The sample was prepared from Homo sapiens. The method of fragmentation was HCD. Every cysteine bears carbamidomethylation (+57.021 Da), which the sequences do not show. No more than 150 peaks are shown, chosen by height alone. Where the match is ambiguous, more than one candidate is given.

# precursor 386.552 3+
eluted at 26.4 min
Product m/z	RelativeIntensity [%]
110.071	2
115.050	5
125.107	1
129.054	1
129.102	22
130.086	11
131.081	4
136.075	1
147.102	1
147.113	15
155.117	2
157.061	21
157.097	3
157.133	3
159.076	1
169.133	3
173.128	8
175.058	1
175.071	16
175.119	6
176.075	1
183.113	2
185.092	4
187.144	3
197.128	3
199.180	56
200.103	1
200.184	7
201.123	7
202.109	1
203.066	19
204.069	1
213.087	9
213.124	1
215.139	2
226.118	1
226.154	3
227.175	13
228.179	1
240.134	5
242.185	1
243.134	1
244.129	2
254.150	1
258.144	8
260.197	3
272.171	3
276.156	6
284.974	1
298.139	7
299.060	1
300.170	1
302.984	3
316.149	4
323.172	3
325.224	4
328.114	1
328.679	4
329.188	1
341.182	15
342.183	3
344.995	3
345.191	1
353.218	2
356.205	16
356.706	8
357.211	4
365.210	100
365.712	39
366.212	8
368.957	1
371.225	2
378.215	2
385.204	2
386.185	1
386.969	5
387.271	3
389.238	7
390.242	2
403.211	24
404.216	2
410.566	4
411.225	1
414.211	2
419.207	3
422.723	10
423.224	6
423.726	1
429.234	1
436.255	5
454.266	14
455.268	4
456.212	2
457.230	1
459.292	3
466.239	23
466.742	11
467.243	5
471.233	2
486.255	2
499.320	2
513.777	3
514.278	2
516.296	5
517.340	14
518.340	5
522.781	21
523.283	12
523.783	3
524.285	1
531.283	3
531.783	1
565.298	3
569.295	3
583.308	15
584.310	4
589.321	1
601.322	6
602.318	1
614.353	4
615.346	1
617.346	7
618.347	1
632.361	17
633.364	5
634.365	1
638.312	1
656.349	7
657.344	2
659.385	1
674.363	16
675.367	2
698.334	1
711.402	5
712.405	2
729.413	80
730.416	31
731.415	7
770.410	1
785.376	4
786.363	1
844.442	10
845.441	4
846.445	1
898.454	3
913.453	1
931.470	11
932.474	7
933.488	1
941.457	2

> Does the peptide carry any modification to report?
No, none.

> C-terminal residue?
Lysine (K)

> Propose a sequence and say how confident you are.
  LLSDPDKIEK 0.99

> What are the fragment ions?
  129.102 y1-H2O
  130.086 y1-NH3
  147.113 y1
  173.128 int LS-CO
  175.071 int SD-CO
  176.075 int SD-CO isotope
  183.113 int LS-H2O
  185.092 int DP-CO
  199.180 a2
  200.184 a2 isotope
  201.123 int LS
  203.066 int SD
  204.069 int SD isotope
  213.087 int DP
  215.139 int IE-CO
  227.175 b2
  228.179 b2 isotope
  242.185 int KI
  243.134 int IE
  244.129 int DK
  258.144 y2-H2O
  276.156 y2
  298.139 int LSD-H2O
  316.149 int LSD
  328.114 int DPD
  341.182 int PDK
  342.183 int PDK isotope
  356.205 y6-H2O^2+
  356.706 y6-H2O^2+ isotope
  357.211 int DKI
  365.210 y6^2+
  365.712 y6^2+ isotope
  366.212 y6^2+ 2nd isotope
  371.225 y3-H2O
  389.238 y3
  390.242 y3 isotope
  411.225 b4-H2O
  414.211 y7-NH3^2+
  422.723 y7^2+
  423.224 y7^2+ isotope
  423.726 y7^2+ 2nd isotope
  429.234 b4
  454.266 int PDKI
  455.268 int PDKI isotope
  456.212 int DPDK
  457.230 y8-H2O^2+
  466.239 y8^2+
  466.742 y8^2+ isotope
  467.243 y8^2+ 2nd isotope
  486.255 int DKIE
  499.320 y4-H2O
  513.777 y9-H2O^2+
  514.278 y9-H2O^2+ isotope
  522.781 y9^2+
  523.283 y9^2+ isotope
  523.783 y9^2+ 2nd isotope
  524.285 y9^2+ 3rd isotope
  583.308 int PDKIE
  584.310 int PDKIE isotope
  614.353 y5-H2O
  632.361 y5
  633.364 y5 isotope
  634.365 y5 2nd isotope
  711.402 y6-H2O
  712.405 y6-H2O isotope
  729.413 y6
  730.416 y6 isotope
  731.415 y6 2nd isotope
  844.442 y7
  845.441 y7 isotope
  846.445 y7 2nd isotope
  913.453 y8-H2O
  931.470 y8
  932.474 y8 isotope